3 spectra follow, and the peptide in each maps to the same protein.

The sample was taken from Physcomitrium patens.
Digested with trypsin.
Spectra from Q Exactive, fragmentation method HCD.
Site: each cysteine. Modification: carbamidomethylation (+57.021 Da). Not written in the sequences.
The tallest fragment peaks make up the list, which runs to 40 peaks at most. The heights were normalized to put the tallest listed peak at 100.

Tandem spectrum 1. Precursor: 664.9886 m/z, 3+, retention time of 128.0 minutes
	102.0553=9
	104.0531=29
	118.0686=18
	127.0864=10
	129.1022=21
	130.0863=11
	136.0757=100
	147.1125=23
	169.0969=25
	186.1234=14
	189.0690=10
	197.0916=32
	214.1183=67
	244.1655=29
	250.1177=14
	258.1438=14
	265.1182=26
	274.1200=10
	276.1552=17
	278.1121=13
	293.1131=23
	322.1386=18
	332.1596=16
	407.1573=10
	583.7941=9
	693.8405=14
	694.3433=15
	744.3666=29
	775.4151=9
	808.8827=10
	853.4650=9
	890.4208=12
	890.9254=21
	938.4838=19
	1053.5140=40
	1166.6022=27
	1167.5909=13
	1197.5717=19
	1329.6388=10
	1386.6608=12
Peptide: VNYETGYIDYEKLEEK
Reliability: 0.99
Interpreted peaks: 102.06 -> immonium E, 129.10 -> y1-H2O, 130.09 -> y1-NH3, 136.08 -> immonium Y, 147.11 -> y1, 186.12 -> a2, 197.09 -> b2-NH3, 214.12 -> b2, 250.12 -> int(NY-CO), 258.14 -> y2-H2O, 265.12 -> int(YE-CO), 276.16 -> y2, 278.11 -> int(NY), 293.11 -> int(YE), 322.14 -> int(TGY), 407.16 -> int(NYE), 583.79 -> y9²⁺, 693.84 -> y11²⁺, 694.34 -> y11²⁺ M+1, 744.37 -> y12²⁺, 775.42 -> y6, 808.88 -> y13²⁺, 890.42 -> y14²⁺, 890.93 -> y14²⁺ M+1, 938.48 -> y7, 1053.51 -> y8, 1166.60 -> y9, 1329.64 -> y10, 1386.66 -> y11

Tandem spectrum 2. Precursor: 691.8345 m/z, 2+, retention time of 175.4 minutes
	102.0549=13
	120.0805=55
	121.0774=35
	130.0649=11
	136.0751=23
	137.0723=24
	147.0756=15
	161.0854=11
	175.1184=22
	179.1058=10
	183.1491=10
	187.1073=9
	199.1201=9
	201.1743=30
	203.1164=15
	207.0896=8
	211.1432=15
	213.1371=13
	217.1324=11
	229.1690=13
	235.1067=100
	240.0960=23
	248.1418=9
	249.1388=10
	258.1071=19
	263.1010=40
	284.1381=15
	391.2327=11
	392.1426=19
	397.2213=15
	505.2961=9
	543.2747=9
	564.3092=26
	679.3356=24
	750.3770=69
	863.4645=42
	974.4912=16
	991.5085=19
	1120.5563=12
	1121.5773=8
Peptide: DFEQIADFLER
Reliability: 0.99
Interpreted peaks: 102.05 -> immonium E, 120.08 -> immonium F, 175.12 -> y1, 235.11 -> a2, 240.10 -> int(EQ-H2O), 258.11 -> int(EQ), 263.10 -> b2, 392.14 -> b3, 564.31 -> y4, 679.34 -> y5, 750.38 -> y6, 863.46 -> y7, 974.49 -> y8-NH3, 991.51 -> y8, 1120.56 -> y9

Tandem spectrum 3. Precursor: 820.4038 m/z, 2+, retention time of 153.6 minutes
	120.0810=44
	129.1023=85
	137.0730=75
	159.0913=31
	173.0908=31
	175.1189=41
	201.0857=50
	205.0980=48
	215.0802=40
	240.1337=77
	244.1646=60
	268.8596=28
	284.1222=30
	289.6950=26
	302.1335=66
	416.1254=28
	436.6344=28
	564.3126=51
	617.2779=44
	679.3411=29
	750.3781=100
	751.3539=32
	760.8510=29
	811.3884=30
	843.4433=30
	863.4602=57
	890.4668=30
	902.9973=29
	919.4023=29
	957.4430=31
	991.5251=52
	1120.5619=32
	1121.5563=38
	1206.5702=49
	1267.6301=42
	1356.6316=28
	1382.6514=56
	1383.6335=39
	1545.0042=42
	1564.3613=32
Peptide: EKDFEQIADFLER
Reliability: 0.99
Interpreted peaks: 120.08 -> immonium F, 175.12 -> y1, 240.13 -> b2-H2O, 564.31 -> y4, 679.34 -> y5, 750.38 -> y6, 811.39 -> prec-H2O²⁺, 863.46 -> y7, 991.53 -> y8, 1120.56 -> y9, 1121.56 -> y9 M+1, 1267.63 -> y10, 1382.65 -> y11

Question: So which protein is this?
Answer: Serine hydroxymethyltransferase (LOC112292574, A9TQS1).

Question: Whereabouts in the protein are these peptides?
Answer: VNYETGYIDYEKLEEK (167-182), EKDFEQIADFLER (408-420), DFEQIADFLER (410-420).

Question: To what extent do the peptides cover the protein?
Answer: 29 of 478 residues, which is 6%.